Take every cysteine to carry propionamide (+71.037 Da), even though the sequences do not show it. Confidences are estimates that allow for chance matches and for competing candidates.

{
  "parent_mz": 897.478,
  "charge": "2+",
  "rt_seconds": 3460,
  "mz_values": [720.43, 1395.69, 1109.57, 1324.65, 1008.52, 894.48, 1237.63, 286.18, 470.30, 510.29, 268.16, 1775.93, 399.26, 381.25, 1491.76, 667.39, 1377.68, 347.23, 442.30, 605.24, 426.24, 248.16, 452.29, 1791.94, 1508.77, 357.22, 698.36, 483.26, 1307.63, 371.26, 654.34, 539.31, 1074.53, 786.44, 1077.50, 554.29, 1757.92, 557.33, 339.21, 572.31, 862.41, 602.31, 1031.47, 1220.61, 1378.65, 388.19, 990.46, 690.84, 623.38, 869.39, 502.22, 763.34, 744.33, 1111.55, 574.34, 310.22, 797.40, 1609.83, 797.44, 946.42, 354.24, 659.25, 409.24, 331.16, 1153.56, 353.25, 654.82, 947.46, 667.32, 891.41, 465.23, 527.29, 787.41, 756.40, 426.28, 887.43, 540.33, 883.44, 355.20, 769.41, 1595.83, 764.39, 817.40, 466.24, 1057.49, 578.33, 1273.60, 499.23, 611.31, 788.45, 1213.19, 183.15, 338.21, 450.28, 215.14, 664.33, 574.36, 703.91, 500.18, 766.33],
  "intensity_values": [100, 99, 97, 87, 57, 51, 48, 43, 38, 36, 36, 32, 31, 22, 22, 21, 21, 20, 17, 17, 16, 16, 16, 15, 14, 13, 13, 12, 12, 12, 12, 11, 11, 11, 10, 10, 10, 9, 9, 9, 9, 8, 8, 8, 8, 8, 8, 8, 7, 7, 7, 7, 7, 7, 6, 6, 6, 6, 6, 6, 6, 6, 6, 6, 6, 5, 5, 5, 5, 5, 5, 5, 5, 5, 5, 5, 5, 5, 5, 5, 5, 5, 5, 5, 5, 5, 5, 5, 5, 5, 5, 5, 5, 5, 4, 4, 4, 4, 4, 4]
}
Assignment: AITIASQTNCPLYVTK (0.99)
Modified residues: only the fixed ones; Monoisotopic mass: 1792.9393 Da; Species: Homo sapiens
Ion assignments:
- int(IT), 215.14
- y2, 248.16
- b3-H2O, 268.16
- b3, 286.18
- y3, 347.23
- b4-H2O, 381.25
- int(ASQT), 388.19
- b4, 399.26
- a5, 442.30
- b5-H2O, 452.29
- b5, 470.30
- int(NCPL), 499.23
- y4, 510.29
- b6-H2O, 539.31
- b6, 557.33
- y5, 623.38
- b7-H2O, 667.39
- y12^2, 698.36
- y6, 720.43
- b8-NH3, 769.41
- b8, 786.44
- y7, 894.48
- y8, 1008.52
- b10-NH3, 1057.49
- b10, 1074.53
- y9, 1109.57
- b11-H2O, 1153.56
- y10-NH3, 1220.61
- y10, 1237.63
- y11-NH3, 1307.63
- y11, 1324.65
- y12-H2O, 1377.68
- y12, 1395.69
- y13-NH3, 1491.76
- y13, 1508.77
- y14, 1609.83

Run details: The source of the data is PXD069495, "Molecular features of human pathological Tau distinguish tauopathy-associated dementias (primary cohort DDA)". Sample: Homo sapiens. Recorded for this sample: material: cerebral cortex; clinical group: chronic traumatic encephalopathy; extract: sarkosyl-insoluble fraction. Digestion: trypsin. The instrument in this experiment was timsTOF Pro.